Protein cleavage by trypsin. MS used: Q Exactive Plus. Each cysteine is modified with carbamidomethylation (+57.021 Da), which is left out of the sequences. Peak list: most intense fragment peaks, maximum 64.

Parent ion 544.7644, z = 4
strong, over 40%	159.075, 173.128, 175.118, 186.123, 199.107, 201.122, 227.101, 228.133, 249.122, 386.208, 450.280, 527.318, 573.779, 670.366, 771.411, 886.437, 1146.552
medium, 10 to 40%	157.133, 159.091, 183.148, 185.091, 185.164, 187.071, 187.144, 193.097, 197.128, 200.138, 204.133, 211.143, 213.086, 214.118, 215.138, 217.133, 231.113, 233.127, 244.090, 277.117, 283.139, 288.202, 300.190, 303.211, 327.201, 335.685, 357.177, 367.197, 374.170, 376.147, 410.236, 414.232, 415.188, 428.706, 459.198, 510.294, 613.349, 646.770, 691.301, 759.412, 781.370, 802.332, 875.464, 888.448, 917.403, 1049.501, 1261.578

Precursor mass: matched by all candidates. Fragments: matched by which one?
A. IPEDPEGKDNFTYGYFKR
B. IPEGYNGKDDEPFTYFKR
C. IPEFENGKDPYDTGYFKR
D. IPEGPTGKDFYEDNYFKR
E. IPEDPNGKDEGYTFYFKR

Chosen: C (IPEFENGKDPYDTGYFKR). b and y ions with a match: 7 for A, 5 for B, 13 for C, 5 for D and 5 for E.

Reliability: almost certain, 99%
Ion assignments: 175.118 -> y1 | 183.148 -> a2 | 211.143 -> b2 | 217.133 -> y3-NH3++ | 303.211 -> y2 | 335.685 -> y5++ | 374.170 -> int PEF | 376.147 -> int DPY | 386.208 -> y6++ | 415.188 -> int NGKD | 450.280 -> y3 | 573.779 -> y9++ | 670.366 -> y5 | 771.411 -> y6 | 886.437 -> y7 | 1049.501 -> y8 | 1146.552 -> y9 | 1261.578 -> y10